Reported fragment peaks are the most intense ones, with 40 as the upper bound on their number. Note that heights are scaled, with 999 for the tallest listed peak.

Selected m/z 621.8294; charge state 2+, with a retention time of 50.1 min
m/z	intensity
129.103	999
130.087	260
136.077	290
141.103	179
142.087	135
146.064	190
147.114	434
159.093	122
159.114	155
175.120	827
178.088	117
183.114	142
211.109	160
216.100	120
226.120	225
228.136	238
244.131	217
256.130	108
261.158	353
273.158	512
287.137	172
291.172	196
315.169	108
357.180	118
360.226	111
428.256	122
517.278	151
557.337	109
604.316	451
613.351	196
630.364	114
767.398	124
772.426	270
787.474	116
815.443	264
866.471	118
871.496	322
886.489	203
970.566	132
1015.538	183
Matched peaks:
y1+ +R 175.120
y5+ 517.278
y6+ +L 630.364
y8+ +GQ 815.443
y9+ +A 886.489
y10+ +E 1015.538
b2+ +LN 228.136
b3+ +E 357.180
y2-NH3+ 287.137
b2-NH3+ 211.109
Suggested sequence: LNEAGQLGVGER
Certainty: 99%
Close rivals: -
Mods: none
Calculated mass: 1241.6364 Da
Precursor error: +6.3 ppm
Share of listed intensity explained: 26%
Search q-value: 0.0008

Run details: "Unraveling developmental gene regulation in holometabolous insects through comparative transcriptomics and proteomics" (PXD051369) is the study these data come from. The sample was taken from Bombyx mori. Sample conditions: material: whole animal; time: egg, freshly laid (white); stage: egg. The enzyme used for digestion was trypsin. MS/MS on Orbitrap Exploris 480, fragmentation by HCD.